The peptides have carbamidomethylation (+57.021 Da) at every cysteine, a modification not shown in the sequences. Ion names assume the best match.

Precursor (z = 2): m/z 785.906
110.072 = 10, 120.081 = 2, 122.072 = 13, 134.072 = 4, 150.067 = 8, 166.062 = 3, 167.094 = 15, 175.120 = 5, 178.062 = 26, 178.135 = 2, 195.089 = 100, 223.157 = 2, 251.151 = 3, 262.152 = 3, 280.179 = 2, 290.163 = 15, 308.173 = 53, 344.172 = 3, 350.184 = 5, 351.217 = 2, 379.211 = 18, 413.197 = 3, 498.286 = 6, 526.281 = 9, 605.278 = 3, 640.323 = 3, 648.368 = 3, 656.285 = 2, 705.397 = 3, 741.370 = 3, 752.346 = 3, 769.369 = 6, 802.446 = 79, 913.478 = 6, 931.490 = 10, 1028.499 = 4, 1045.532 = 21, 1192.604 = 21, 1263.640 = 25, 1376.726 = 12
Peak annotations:
y1 175.12
y2 262.15
y6 648.37
y7 705.40
y8 802.45
y9 931.49
y10 1045.53
y11 1192.60
y12 1263.64
y13 1376.73
b2 195.09
b3 308.17
b4 379.21
b5 526.28
b6 640.32
b7 769.37
y9-H2O 913.48
y10-NH3 1028.50
b3-H2O 290.16
b7-NH3 752.35
a2 167.09
a3 280.18
a4 351.22
a5 498.29
a7 741.37
internal-HI-CO 223.16
internal-HI 251.15
immonium H 110.07
immonium F 120.08
Hits: {"GHIAFNEPGSSLVSR": 0.99}
Elemental formula: C68H107N21O22
Calculated mass: 1569.7900 Da
Measured neutral mass: 1569.797 Da
Order not shown by the fragments: G1-H2, S10-V13

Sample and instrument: The sample was sourced from Homo sapiens. Fragmentation was carried out by HCD.